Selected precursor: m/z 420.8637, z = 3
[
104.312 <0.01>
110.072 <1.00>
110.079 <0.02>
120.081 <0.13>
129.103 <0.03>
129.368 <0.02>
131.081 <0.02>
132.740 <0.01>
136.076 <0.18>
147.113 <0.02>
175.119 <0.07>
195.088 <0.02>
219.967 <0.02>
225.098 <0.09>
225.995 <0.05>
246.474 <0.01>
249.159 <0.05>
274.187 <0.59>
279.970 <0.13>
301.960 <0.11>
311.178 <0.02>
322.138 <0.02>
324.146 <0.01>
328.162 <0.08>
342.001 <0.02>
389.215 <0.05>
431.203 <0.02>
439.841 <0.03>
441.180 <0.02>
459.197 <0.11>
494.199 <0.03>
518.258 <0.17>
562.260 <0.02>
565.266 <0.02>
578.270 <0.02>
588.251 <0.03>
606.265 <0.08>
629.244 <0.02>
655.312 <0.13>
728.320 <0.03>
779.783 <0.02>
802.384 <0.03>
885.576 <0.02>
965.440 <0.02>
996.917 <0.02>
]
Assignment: HSAYFHEDVR
Conf.: high, 99%
Mods: none
Chemical formula: C56H77N17O17
Calculated monoisotopic mass: 1259.5683 Da
Intensity explained: 80%
Bonds covered: 9 of 9
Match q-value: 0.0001
Residues whose order the peaks leave open: none
Fragment ions: y1 (175.119), y2 (274.187), y3 (389.215), y4 (518.258), y5 (655.312), y5^2 (328.162), y6 (802.384), y7 (965.440), y9^2 (562.260), b2 (225.098), b4 (459.197), b5 (606.265), b8^2 (494.199), b4-H2O (441.180), b5-H2O (588.251), a4 (431.203), a5 (578.270), SAY internal (322.138), imm(H) (110.072), imm(F) (120.081), imm(Y) (136.076)

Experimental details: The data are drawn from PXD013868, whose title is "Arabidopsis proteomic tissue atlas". The sample derives from Arabidopsis thaliana. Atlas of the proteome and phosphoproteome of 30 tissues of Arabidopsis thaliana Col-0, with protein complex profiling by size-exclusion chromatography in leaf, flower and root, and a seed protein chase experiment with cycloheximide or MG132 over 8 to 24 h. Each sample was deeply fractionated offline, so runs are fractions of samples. The sample: strain: Columbia-0; genotype: wild type. Digestion was done with trypsin. Tandem mass spectra were obtained on Q Exactive HF by means of HCD fragmentation.